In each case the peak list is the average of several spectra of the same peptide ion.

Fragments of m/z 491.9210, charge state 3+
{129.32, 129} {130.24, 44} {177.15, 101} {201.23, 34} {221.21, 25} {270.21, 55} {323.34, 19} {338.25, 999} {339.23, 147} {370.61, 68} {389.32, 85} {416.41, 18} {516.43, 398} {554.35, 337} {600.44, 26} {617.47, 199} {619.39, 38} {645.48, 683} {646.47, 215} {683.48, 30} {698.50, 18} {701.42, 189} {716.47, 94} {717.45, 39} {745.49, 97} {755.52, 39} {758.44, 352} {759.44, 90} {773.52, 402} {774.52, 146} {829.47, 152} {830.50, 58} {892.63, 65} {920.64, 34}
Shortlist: {"RIFVEAGFTDYR": "very high"}
PTMs: none
Theoretical neutral mass: 1472.7412 Da
Bond coverage: 7 of 11
Ion assignments:
| m/z | ion |
|---|---|
| 129.32 | a1 |
| 270.21 | b2 |
| 338.25 | y2 |
| 389.32 | a3 |
| 516.43 | b4 |
| 554.35 | y4 |
| 617.47 | a5 |
| 645.48 | b5 |
| 646.47 | b5 iso1 |
| 683.48 | y5-H2O |
| 698.50 | b6-H2O |
| 701.42 | y5 |
| 716.47 | b6 |
| 717.45 | b6 iso1 |
| 745.49 | a7 |
| 755.52 | b7-H2O |
| 758.44 | y6 |
| 759.44 | y6 iso1 |
| 773.52 | b7 |
| 774.52 | b7 iso1 |
| 829.47 | y7 |
| 830.50 | y7 iso1 |
| 892.63 | a8 |
| 920.64 | b8 |

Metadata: Sample: Zea mays. These are HCD spectra. MS2 resolution: low (0.5 m/z tolerance).